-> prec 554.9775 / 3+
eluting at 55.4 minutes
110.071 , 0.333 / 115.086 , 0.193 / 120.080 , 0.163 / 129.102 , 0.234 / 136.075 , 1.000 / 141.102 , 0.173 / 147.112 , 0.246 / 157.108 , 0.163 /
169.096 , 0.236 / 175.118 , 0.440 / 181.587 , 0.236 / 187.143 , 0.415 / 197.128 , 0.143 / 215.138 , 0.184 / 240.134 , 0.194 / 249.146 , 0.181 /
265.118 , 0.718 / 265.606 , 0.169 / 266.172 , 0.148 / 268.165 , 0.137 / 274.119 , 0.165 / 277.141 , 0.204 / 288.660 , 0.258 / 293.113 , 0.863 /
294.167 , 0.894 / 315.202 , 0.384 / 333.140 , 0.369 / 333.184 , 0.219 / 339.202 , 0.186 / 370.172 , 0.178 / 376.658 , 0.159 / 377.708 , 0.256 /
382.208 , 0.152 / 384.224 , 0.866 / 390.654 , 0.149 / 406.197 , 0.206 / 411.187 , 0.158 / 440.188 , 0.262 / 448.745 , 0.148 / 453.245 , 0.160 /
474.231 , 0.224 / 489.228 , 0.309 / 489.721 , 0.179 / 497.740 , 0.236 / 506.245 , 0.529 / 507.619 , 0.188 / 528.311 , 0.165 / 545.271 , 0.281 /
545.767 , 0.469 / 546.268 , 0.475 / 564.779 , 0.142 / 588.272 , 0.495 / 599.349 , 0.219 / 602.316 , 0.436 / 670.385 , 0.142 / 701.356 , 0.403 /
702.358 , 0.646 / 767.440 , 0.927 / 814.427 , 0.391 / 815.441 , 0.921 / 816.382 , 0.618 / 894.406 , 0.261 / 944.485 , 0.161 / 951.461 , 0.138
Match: AAPVAAATTAAPAAAAAPAK
Reliability: very likely
PTMs: none | Calculated mass: 1661.9101 Da | Mass error: +0.4 ppm | Explained intensity: 19% | Bond coverage: 9 of 19 | Neutral mass: 1661.911 Da | Specificity: one end was not made by the enzyme | Order not fixed by the main ion series: A5-A11, P18-A19
Assignments:
110.071 , 0.333 = n/a / 115.086 , 0.193 = a2 / 120.080 , 0.163 = n/a / 129.102 , 0.234 = y1-H2O / 136.075 , 1.000 = n/a / 141.102 , 0.173 = n/a / 147.112 , 0.246 = y1 / 157.108 , 0.163 = n/a /
169.096 , 0.236 = n/a / 175.118 , 0.440 = n/a / 181.587 , 0.236 = n/a / 187.143 , 0.415 = n/a / 197.128 , 0.143 = n/a / 215.138 , 0.184 = n/a / 240.134 , 0.194 = b3 / 249.146 , 0.181 = n/a /
265.118 , 0.718 = n/a / 265.606 , 0.169 = n/a / 266.172 , 0.148 = n/a / 268.165 , 0.137 = n/a / 274.119 , 0.165 = n/a / 277.141 , 0.204 = n/a / 288.660 , 0.258 = n/a / 293.113 , 0.863 = n/a /
294.167 , 0.894 = n/a / 315.202 , 0.384 = y3 / 333.140 , 0.369 = n/a / 333.184 , 0.219 = n/a / 339.202 , 0.186 = b4 / 370.172 , 0.178 = n/a / 376.658 , 0.159 = n/a / 377.708 , 0.256 = n/a /
382.208 , 0.152 = n/a / 384.224 , 0.866 = y9 2+ / 390.654 , 0.149 = n/a / 406.197 , 0.206 = n/a / 411.187 , 0.158 = n/a / 440.188 , 0.262 = n/a / 448.745 , 0.148 = n/a / 453.245 , 0.160 = n/a /
474.231 , 0.224 = n/a / 489.228 , 0.309 = n/a / 489.721 , 0.179 = n/a / 497.740 , 0.236 = n/a / 506.245 , 0.529 = n/a / 507.619 , 0.188 = y18 3+ / 528.311 , 0.165 = y6 / 545.271 , 0.281 = n/a /
545.767 , 0.469 = n/a / 546.268 , 0.475 = n/a / 564.779 , 0.142 = n/a / 588.272 , 0.495 = n/a / 599.349 , 0.219 = y7 / 602.316 , 0.436 = n/a / 670.385 , 0.142 = y8 / 701.356 , 0.403 = n/a /
702.358 , 0.646 = n/a / 767.440 , 0.927 = y9 / 814.427 , 0.391 = n/a / 815.441 , 0.921 = n/a / 816.382 , 0.618 = n/a / 894.406 , 0.261 = n/a / 944.485 , 0.161 = n/a / 951.461 , 0.138 = n/a

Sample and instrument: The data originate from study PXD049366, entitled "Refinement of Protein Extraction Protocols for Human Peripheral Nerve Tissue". The sample material stems from Homo sapiens. Conditions of this sample: material: sural nerve tissue, fresh frozen; extract: RIPA buffer then 8 M urea, Bullet Blender; dose: 10000 µg tissue. Protease for the digest: trypsin. Fragment spectra were generated by HCD and measured on Orbitrap Eclipse.